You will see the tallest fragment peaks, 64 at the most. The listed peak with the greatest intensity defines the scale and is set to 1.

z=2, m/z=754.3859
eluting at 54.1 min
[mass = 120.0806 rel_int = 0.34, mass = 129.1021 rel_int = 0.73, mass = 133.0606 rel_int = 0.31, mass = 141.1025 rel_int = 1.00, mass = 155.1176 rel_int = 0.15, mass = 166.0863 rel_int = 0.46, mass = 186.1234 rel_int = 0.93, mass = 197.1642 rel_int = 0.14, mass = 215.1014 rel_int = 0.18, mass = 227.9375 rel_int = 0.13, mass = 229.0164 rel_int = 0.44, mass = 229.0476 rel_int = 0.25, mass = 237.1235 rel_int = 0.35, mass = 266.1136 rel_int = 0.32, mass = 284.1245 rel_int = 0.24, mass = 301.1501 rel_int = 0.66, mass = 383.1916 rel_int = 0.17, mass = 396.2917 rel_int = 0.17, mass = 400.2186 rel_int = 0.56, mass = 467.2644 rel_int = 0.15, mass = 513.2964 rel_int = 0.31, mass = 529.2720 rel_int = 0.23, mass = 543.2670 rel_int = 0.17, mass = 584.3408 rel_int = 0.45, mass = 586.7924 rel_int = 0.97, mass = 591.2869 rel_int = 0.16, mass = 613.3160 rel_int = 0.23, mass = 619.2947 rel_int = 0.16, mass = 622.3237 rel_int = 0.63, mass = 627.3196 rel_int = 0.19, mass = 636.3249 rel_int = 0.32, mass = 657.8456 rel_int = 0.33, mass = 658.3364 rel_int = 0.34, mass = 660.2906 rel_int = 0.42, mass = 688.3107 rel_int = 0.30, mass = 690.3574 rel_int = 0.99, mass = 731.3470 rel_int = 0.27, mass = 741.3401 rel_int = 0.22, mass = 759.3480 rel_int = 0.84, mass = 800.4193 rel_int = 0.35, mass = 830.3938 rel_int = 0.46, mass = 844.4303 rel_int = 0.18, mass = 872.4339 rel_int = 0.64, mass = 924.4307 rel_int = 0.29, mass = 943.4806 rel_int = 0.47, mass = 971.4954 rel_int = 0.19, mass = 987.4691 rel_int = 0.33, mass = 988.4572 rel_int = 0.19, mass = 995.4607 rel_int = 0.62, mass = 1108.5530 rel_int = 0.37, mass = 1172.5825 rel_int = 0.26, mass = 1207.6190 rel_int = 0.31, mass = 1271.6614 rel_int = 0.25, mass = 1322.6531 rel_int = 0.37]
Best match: (cam)-KDVIATDKEDVAF, probability 0.80; K(cam)DVIATDKEDVAF, probability 0.10
Species: Homo sapiens; Neutral mass: 1506.757 Da
Fragment ions (first sequence): imm. F 120.0806; y1 166.0863; b1 186.1234; int. DV 215.1014; y2 237.1235; b2-17 284.1245; b2 301.1501; b3-17 383.1916; b3 400.2186; b4 513.2964; b5 584.3408; b10^2 586.7924; b11-18^2 627.3196; b11^2 636.3249; b7 800.4193; y8 924.4307; y9 995.4607; y10 1108.5530; b10 1172.5825; y11 1207.6190; y12 1322.6531

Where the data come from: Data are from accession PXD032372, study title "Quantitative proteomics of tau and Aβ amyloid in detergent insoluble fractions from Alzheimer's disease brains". Origin (species): Homo sapiens. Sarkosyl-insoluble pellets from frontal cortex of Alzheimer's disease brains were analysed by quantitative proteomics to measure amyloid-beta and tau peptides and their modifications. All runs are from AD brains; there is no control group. Experimental condition: material: frontal cortex; clinical group: Alzheimer's disease. Enzymatic digestion was performed using Lys-N. Data were collected with HCD fragmentation on Orbitrap Eclipse.